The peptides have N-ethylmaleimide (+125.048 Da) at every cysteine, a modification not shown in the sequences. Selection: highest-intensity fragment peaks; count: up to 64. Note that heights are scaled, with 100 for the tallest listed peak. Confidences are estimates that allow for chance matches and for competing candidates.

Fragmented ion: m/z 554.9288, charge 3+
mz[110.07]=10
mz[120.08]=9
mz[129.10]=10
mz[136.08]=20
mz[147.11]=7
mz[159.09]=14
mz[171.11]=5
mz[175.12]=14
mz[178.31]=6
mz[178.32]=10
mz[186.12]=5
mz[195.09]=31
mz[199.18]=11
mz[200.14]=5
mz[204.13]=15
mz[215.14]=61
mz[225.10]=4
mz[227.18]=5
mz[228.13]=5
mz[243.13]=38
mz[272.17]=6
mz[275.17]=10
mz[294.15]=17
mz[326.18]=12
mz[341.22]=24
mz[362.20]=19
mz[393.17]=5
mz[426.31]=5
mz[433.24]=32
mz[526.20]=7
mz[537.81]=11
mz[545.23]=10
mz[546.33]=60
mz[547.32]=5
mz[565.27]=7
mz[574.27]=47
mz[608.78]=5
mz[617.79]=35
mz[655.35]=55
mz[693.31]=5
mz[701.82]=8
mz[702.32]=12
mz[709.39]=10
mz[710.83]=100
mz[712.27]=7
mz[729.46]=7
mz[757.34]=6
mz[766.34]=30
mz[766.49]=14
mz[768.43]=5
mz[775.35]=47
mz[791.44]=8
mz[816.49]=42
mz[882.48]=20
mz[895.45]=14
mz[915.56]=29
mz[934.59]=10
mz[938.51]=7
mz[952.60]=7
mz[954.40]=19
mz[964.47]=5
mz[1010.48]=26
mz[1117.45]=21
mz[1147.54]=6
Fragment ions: 710.83 -> y(13)^2, 215.14 -> a(2), 775.35 -> y(14)^2, 574.27 -> y(11)^2, 243.13 -> b(2), 617.79 -> y(12)^2, 433.24 -> y(5), 766.34 -> y(14)-18^2, 1010.48 -> y(10), 1117.45 -> b(9), 136.08 -> Y immonium, 362.20 -> y(4), 954.40 -> b(8), 204.13 -> y(2), 159.09 -> W immonium, 895.45 -> y(9), 702.32 -> y(13)-17^2, 110.07 -> H immonium, 129.10 -> y(1)-18, 275.17 -> y(3), 709.39 -> y(7), 701.82 -> y(13)-18^2, 147.11 -> y(1), 526.20 -> int(WSHN[+0.9840]), 565.27 -> y(11)-18^2, 1147.54 -> y(11), 608.78 -> y(12)-18^2, 186.12 -> y(2)-18, 225.10 -> int(SH)
Interpretation: LEWSHN[+0.9840]GEYLASAGK
Conf.: 99%
PTMs: deamidation on N6
Molecular formula: C74H107N19O25
Monoisotopic mass: 1661.7686 Da
Explained intensity: 57%
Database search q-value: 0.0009
Residues whose order the peaks leave open: G7-E8

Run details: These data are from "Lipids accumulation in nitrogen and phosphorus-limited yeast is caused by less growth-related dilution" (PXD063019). The study covers Yarrowia lipolytica and Rhodotorula toruloides. The sample: strain: IFO0880; material: cells; method: label-free data-dependent acquisition, Orbitrap Fusion Lumos. The sample was digested using trypsin. Precursor fragmentation: HCD.